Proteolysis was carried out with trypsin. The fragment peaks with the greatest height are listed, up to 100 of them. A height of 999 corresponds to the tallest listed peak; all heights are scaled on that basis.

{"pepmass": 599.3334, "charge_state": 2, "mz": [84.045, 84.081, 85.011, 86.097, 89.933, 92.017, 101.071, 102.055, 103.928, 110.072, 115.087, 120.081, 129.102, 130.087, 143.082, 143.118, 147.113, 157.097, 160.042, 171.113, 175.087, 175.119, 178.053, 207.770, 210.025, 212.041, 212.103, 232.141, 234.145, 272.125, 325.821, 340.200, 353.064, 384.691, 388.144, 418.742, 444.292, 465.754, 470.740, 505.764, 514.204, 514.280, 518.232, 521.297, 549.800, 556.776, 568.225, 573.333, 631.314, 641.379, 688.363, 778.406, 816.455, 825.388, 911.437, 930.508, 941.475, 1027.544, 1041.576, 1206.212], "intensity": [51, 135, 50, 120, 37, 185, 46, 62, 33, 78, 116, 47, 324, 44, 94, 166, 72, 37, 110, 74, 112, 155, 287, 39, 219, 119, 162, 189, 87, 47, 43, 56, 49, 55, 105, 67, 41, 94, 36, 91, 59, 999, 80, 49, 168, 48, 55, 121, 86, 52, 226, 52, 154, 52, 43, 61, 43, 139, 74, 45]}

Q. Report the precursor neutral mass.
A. M = (m/z − 1.00728) × 2 = 1196.652 Da.

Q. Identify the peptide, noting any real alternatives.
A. VAPNKDEVLGR
Confidence: 99%

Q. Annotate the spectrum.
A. Imm-E-H2O (84.045); Imm-K-NH3 (84.081); Imm-L/I (86.097); Imm-E (102.055); a2 (143.118); b2 (171.113); y1 (175.119); internal PN (212.103); y2 (232.141); internal PNK (340.200); y4 (444.292); y8++ (465.754); y9-NH3++ (505.764); y9++ (514.280); y10++ (549.800); y5 (573.333); y6 (688.363); y7 (816.455); y8 (930.508); y9 (1027.544)

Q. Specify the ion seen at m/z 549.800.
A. mz=549.800; ion=y10++; description=the last 10 residues (APNKDEVLGR), charge 2+

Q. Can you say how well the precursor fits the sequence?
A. theoretical_mz=599.3329; error=+0.8 ppm.

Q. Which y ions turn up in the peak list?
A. y1, y2, y4, y5, y6, y7, y8, y9 and y10.

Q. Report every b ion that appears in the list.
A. b2.